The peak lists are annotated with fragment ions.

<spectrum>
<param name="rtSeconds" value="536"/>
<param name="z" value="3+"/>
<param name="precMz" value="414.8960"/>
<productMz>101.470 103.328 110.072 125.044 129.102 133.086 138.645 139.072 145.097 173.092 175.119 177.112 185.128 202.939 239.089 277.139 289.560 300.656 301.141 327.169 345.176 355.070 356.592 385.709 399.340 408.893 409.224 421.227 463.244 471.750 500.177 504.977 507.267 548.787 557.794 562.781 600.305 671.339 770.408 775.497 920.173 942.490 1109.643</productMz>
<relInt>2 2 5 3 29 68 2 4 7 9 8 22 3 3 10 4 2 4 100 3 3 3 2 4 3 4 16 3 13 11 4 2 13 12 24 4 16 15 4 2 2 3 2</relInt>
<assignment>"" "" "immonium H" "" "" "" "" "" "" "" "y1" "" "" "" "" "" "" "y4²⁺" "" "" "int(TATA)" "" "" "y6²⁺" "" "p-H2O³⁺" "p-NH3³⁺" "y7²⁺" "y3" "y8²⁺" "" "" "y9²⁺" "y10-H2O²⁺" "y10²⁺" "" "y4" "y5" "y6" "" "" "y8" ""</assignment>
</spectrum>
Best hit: KTATAVAHC[Carbamidomethyl]KR
Confidence: firm, 99%
Close rivals: none close
PTMs: carbamidomethylation on C9
Formula: C51H91N19O15S
Precursor error: -0.1 ppm
Intensity explained: 35%
Backbone bonds with an ion: 9 of 10
Protein match: Small ribosomal subunit protein uS9 (RPS16, P62249)
Residues: 17-27
Measured neutral mass: 1241.666 Da

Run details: Source organism: Homo sapiens. Recorded for this sample: strain: HEK293T; medium: DMEM with 10% fetal calf serum and 2 mM glutamine; method: Q Exactive, HCD, label-free. Peptides were generated by digestion with trypsin. The fragments were produced by HCD.